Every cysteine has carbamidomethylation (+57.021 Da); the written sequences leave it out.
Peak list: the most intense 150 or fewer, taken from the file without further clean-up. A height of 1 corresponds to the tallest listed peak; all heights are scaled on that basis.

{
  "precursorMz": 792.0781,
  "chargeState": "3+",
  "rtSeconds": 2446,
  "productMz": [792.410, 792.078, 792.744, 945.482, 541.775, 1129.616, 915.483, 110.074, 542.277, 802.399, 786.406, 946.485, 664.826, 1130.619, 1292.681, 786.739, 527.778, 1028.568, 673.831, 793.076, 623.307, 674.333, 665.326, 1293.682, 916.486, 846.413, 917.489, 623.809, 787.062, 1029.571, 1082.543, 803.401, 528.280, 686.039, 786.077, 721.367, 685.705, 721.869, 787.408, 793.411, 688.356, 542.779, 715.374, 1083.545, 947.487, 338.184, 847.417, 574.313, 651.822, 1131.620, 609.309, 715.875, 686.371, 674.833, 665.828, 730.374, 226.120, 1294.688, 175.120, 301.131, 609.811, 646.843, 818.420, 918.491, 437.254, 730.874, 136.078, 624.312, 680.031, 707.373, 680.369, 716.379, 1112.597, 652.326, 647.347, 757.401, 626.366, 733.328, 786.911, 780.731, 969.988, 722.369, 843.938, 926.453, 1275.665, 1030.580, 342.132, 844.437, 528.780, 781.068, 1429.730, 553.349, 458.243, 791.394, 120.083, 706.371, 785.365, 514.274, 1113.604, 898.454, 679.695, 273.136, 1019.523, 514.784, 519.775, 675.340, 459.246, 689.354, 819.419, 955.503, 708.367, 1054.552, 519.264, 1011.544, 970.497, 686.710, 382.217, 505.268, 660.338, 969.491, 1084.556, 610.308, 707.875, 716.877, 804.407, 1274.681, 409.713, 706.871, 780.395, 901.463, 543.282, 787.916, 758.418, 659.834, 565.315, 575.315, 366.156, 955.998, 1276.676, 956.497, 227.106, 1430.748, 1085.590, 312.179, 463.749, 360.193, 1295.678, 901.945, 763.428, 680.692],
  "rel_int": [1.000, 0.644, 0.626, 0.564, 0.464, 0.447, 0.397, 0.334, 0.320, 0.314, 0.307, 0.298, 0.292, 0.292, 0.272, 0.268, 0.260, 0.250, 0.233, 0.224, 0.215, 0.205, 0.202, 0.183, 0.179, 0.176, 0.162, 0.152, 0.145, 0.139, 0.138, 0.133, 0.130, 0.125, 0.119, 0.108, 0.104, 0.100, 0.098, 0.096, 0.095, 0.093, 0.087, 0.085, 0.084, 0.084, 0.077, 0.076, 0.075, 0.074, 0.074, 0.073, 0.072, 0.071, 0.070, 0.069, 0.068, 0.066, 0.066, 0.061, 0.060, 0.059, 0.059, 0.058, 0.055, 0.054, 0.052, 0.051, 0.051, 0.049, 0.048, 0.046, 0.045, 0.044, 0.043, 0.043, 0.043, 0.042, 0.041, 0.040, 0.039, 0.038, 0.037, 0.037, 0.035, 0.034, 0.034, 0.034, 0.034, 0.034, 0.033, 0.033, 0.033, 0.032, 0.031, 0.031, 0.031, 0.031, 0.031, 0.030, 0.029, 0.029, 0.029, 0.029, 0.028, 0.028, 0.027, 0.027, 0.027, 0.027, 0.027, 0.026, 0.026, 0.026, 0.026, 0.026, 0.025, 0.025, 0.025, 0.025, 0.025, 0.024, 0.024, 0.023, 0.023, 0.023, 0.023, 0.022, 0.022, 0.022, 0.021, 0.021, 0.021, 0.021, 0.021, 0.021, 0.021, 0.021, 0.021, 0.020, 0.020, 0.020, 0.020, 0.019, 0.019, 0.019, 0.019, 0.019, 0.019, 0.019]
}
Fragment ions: y1 (175.120) | y2 (338.184) | y3 (437.254) | y4 (574.313) | y5 (688.356) | y6 (802.399) | y7 (915.483) | y7++ (458.243) | y8 (1028.568) | y8++ (514.784) | y9 (1129.616) | y9++ (565.315) | y10 (1292.681) | y10++ (646.843) | y11 (1429.730) | y11++ (715.374) | y17+++ (685.705) | b7 (733.328) | b8 (846.413) | b9 (945.482) | b10 (1082.543) | b10++ (541.775) | b11++ (623.307) | b12++ (673.831) | b13++ (730.374) | b15++ (843.938) | b17++ (969.491) | y6-NH3 (785.365) | y7-NH3 (898.454) | y8-NH3 (1011.544) | y9-NH3 (1112.597) | y10-H2O (1274.681) | y10-NH3 (1275.665) | y11-H2O++ (706.371) | b12-H2O++ (664.826) | b13-H2O++ (721.367) | a8 (818.420) | a9 (917.489) | a10 (1054.552) | prec-H2O+++ (786.077) | prec-NH3+++ (786.406) | prec+++ (792.078) | HY-CO internal (273.136) | HY internal (301.131) | NNH internal (366.156) | imm(H) (110.074) | imm(F) (120.083) | imm(Y) (136.078) | b10++ isotope (542.277) | b10++ 2nd isotope (542.779) | b10++ 3rd isotope (543.282) | y4 isotope (575.315) | b11++ isotope (623.809) | b11++ 2nd isotope (624.312) | y10++ isotope (647.347) | b12-H2O++ isotope (665.326) | b12-H2O++ 2nd isotope (665.828) | b12++ isotope (674.333) | b12++ 2nd isotope (674.833) | b12++ 3rd isotope (675.340) | y17+++ isotope (686.039) | y17+++ 2nd isotope (686.371) | y17+++ 3rd isotope (686.710) | y5 isotope (689.354) | y11-H2O++ isotope (706.871) | y11++ isotope (715.875) | y11++ 2nd isotope (716.379) | y11++ 3rd isotope (716.877) | b13-H2O++ isotope (721.869) | b13-H2O++ 2nd isotope (722.369) | b13++ isotope (730.874) | prec-NH3+++ isotope (786.739) | prec+++ isotope (792.410) | prec+++ 2nd isotope (792.744) | prec+++ 3rd isotope (793.076) | y6 isotope (803.401) | y6 2nd isotope (804.407) | a8 isotope (819.419) | b15++ isotope (844.437) | b8 isotope (847.417) | y7 isotope (916.486) | a9 isotope (918.491) | b9 isotope (946.485) | b9 2nd isotope (947.487) | b17++ isotope (969.988) | b17++ 2nd isotope (970.497) | y8 isotope (1029.571) | y8 2nd isotope (1030.580) | b10 isotope (1083.545) | b10 2nd isotope (1084.556) | y9-NH3 isotope (1113.604) | y9 isotope (1130.619) | y9 2nd isotope (1131.620) | y10-NH3 isotope (1276.676) | y10 isotope (1293.682) | y10 2nd isotope (1294.688)
Plausible peptides:
1. FGDERGAIVHYTILNNHVYR | 0.99
Modifications: none | Theoretical neutral mass: 2373.1978 Da | Explained intensity: 85% | Protein: Protein O-glucosyltransferase 3 (POGLUT3, Q7Z4H8) | Organism: Homo sapiens

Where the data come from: The sample was sourced from Homo sapiens. The protease used was trypsin. Fragmentation was done with HCD.